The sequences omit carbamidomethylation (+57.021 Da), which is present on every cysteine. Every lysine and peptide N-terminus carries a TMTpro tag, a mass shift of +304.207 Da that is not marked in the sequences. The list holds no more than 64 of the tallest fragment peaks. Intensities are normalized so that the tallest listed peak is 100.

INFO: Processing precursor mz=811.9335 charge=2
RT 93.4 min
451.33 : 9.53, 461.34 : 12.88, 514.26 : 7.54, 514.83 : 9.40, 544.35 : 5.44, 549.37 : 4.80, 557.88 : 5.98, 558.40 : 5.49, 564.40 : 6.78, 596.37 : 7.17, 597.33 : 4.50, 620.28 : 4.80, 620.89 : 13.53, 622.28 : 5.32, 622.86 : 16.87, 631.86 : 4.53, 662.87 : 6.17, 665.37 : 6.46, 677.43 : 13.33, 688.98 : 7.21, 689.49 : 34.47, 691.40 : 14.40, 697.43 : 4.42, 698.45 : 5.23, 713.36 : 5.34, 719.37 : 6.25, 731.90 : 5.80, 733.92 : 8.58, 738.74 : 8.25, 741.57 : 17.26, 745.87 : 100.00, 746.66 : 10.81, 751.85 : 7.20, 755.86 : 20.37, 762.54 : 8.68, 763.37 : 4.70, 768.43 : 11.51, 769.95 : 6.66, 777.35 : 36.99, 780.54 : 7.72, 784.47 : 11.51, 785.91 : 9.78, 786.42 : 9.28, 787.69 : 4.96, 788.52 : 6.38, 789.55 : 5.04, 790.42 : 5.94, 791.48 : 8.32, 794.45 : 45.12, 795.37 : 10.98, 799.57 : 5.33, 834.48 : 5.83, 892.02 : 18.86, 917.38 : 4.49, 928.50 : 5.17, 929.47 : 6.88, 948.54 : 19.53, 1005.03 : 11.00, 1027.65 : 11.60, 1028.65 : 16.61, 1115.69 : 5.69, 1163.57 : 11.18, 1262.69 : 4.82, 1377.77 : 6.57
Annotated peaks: 461.34 is b2; 1027.65 is b7; 596.37 is y5; 558.40 is b3; 799.57 is b5; 928.50 is b6
Rank 1: GVPQIEVSFDID, probability 75%
Neutral mass: 1621.852 Da

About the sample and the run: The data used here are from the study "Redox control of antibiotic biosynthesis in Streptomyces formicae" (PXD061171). Organism(s): Streptomyces formicae. Conditions of this sample: material: whole-cell biomass; medium: SFM agar; time: 5 days growth. Proteolysis was carried out with trypsin. MS2 spectra: CID, acquired on Orbitrap Eclipse. The fragment scans are low resolution (about ±0.5 m/z).